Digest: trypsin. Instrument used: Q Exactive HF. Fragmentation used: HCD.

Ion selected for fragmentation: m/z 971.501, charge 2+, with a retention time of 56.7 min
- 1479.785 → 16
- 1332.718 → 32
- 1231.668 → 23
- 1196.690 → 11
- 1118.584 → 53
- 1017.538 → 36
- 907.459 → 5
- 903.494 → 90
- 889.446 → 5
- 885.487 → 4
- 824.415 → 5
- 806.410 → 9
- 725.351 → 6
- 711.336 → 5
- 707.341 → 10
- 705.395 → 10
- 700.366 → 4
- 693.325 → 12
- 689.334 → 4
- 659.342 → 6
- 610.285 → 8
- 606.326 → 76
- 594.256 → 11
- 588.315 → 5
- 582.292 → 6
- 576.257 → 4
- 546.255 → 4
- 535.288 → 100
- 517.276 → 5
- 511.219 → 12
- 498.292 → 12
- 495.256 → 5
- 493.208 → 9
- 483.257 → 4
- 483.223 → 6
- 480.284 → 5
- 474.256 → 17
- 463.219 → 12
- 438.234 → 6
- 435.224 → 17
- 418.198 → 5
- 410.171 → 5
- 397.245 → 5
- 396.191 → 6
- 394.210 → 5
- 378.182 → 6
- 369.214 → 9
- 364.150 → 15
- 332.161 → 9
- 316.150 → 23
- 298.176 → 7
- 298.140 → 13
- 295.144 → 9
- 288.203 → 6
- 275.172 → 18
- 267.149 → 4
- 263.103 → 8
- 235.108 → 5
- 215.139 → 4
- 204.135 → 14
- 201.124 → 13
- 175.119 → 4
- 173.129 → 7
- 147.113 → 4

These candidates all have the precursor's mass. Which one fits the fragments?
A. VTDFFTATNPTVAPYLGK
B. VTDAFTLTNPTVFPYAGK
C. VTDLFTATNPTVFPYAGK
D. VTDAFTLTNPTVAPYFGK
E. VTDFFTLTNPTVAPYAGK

(E)
Matches among the b and y ions: 11 for A, 7 for B, 7 for C, 4 for D and 19 for E.

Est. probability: 0.99
Annotated peaks: y1 (147.113), a2 (173.129), b2 (201.124), y2 (204.135), internal-TL (215.139), internal-YA (235.108), internal-DF (263.103), internal-FF-CO (267.149), y3 (275.172), internal-FF (295.144), b3-H2O (298.140), internal-PTV (298.176), b3 (316.150), internal-APY (332.161), internal-TDF (364.150), internal-PTVA (369.214), internal-FFT-H2O (378.182), internal-FFT (396.191), internal-DFF (410.171), a4 (435.224), y4 (438.234), b4 (463.219), internal-TDFF (511.219), y5 (535.288), a5 (582.292), y6 (606.326), b5 (610.285), b6-H2O (693.325), y7 (705.395), b6 (711.336), b7-H2O (806.410), b7 (824.415), y9-H2O (885.487), y9 (903.494), b8-H2O (907.459), y10 (1017.538), y11 (1118.584), y12 (1231.668), y13 (1332.718), y14 (1479.785)